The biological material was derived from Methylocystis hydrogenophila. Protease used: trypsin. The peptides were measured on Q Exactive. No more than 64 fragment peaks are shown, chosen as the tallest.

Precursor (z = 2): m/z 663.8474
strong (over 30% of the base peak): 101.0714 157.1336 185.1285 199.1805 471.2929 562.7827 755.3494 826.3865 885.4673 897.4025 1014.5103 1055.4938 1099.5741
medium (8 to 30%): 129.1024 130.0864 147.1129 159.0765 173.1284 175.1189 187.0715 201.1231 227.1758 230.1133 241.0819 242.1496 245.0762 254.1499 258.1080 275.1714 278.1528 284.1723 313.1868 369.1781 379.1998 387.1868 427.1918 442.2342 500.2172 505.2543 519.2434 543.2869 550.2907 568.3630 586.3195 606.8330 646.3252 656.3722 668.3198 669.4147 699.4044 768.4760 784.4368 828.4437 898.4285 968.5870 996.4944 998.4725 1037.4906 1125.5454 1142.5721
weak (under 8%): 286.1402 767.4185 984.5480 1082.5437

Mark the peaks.
  147.1129 y1 +K
  275.1714 y3 +GA
  471.2929 y5 +PV
  586.3195 y6 +D
  699.4044 y7 +I
  828.4437 y8 +E
  885.4673 y9 +G
  1014.5103 y10 +E
  1142.5721 y11 +Q
  185.1285 b2 +AL
  313.1868 b3 +Q
  442.2342 b4 +E
  129.1024 y1-H2O
  130.0864 y1-NH3
  201.1231 y2-NH3
  996.4944 y10-H2O
  1125.5454 y11-NH3
  562.7827 y11-H2O++
  157.1336 a2
  254.1499 PVG internal
  369.1781 DPVG internal
  101.0714 imm(Q)

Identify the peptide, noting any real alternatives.
ALQEGEIDPVGAK - confident
Further peaks fit a co-eluting peptide: ASIGTAASYGC[Carbamidomethyl]IR (2+, m/z 663.82): b2 159.0765, y1 175.1189, y4 505.2543, y5 668.3198, y6 755.3494, y7 826.3865, y9 998.4725, y10 1055.4938